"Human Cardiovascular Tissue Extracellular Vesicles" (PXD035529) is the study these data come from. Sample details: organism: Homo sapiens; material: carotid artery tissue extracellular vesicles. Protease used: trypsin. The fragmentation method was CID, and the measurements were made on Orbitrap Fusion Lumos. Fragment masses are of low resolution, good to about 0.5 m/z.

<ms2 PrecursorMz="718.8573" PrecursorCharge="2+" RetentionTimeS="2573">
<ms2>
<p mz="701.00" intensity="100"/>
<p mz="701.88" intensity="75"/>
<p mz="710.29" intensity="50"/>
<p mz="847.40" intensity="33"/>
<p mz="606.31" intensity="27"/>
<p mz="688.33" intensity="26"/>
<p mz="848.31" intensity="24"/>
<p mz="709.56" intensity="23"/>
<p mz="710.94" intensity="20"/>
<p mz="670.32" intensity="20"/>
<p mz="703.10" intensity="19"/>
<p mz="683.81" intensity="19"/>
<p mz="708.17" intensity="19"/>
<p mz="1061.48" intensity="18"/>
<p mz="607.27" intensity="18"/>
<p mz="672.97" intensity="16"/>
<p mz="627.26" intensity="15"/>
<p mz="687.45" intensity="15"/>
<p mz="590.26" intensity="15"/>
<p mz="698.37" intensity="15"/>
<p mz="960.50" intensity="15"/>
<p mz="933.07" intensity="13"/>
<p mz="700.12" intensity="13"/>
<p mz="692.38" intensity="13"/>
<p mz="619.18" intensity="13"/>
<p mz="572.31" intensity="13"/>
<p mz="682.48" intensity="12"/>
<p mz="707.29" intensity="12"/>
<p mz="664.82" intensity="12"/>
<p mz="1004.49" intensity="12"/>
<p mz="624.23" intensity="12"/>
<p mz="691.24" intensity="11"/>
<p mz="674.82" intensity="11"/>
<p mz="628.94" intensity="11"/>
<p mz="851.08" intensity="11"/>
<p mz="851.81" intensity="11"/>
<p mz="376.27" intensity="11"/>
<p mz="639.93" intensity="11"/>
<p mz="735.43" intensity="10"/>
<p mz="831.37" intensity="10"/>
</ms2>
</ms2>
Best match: M[+15.9949]DLTILQSGTDAR (confidence 90%)
Modifications: oxidation on M1 | Calculated mass: 1435.6977 Da | Precursor error: +1.6 ppm | Intensity explained: 24% | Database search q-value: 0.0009 | From protein: Peptide ABC transporter substrate-binding protein (oppA_5, A0A4U9RLL0) | Protein positions: 399-411 | Species: Hathewaya histolytica | Order not shown by the fragments: M1-L3, L6-Q7, S8-R13
Matched peaks:
- 376.27: b3
- 572.31: b5-H2O
- 590.26: b5
- 606.31: y6
- 710.29: precursor-H2O^2+
- 831.37: b7
- 847.40: y8
- 960.50: y9
- 1061.48: y10